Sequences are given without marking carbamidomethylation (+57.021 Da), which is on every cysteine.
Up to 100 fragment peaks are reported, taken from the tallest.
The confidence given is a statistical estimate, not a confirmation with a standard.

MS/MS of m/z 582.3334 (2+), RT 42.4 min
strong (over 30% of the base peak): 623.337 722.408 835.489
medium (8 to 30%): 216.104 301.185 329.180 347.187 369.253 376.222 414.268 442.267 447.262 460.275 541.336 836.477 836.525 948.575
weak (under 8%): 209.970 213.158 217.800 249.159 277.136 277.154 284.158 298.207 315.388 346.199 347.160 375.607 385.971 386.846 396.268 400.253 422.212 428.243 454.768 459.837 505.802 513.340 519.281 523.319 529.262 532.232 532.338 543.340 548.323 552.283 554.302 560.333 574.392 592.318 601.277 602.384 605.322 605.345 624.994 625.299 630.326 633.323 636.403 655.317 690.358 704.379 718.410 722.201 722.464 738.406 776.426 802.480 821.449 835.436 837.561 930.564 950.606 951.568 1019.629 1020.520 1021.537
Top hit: SGAILVYLAEK
Conf.: high, 99%
Modified residues: none; Chemical formula: C54H90N12O16; Calculated mass: 1162.6598 Da; Explained intensity: 65%; Bond coverage: 7 of 10; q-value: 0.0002; Source protein: Glutathione S-transferase (CCNA_01376, A0A0H3C976); Residues: 90-100; Taxon: Caulobacter vibrioides; Specificity: one end was not made by the enzyme; Residues the ladder does not order: S1-G2, A9-K11
Peak assignments:
int LV: 213.158
int YL-28: 249.159
int YL: 277.154
a4: 301.185
b4: 329.180
y3: 347.187
int LVY: 376.222
a5: 414.268
b5: 442.267
int VYLA: 447.262
y4: 460.275
a6: 513.340
b6-18: 523.319
b6: 541.336
y5-18: 605.322
y5: 623.337
y6: 722.408
y7: 835.489
y8-18: 930.564
y8: 948.575
y9: 1019.629

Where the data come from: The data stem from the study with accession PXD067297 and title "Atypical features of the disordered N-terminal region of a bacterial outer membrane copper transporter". Sample: Caulobacter vibrioides NA1000. Conditions of this sample: strain: NA1000; medium: PYE. Digestion of the proteins employed trypsin. For these measurements the instrument was timsTOF Pro.